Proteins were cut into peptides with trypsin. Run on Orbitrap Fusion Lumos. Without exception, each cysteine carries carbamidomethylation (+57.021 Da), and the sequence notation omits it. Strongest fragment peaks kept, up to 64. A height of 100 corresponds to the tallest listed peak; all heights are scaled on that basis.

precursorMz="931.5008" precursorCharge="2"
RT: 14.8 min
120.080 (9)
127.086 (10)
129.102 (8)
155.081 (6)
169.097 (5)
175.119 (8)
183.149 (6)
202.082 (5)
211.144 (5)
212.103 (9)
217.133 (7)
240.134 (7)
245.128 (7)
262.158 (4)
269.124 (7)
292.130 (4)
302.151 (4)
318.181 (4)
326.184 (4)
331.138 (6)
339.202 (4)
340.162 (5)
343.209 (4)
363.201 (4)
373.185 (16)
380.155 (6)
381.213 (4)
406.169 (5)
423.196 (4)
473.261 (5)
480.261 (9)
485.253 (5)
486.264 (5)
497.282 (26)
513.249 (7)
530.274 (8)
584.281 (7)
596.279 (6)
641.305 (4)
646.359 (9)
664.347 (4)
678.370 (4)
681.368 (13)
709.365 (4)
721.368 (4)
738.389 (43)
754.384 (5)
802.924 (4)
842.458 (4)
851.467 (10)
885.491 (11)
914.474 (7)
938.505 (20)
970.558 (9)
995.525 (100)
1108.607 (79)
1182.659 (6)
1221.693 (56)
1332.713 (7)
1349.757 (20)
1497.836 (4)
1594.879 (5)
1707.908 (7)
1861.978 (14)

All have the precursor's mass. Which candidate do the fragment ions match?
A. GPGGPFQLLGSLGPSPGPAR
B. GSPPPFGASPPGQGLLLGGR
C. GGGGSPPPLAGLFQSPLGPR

Select A (GPGGPFQLLGSLGPSPGPAR). The number of matched b and y ions is 18 for A, 1 for B and 1 for C.

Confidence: confident, 99%
Marked peaks: 120.080 F immonium | 127.086 a2 | 155.081 b2 | 169.097 internal-PA | 175.119 y1 | 212.103 b3 | 217.133 internal-PF-CO | 245.128 internal-PF | 269.124 b4 | 302.151 internal-GPF | 326.184 y3-NH3 | 343.209 y3 | 373.185 internal-PFQ | 480.261 y5-NH3 | 485.253 a6 | 497.282 y5 | 513.249 b6 | 584.281 internal-PGGPFQ | 641.305 b7 | 664.347 y7-NH3 | 681.368 y7 | 721.368 y8-NH3 | 738.389 y8 | 754.384 b8 | 851.467 y9 | 938.505 y10 | 995.525 y11 | 1108.607 y12 | 1221.693 y13 | 1349.757 y14 | 1707.908 y18 | 1861.978 parent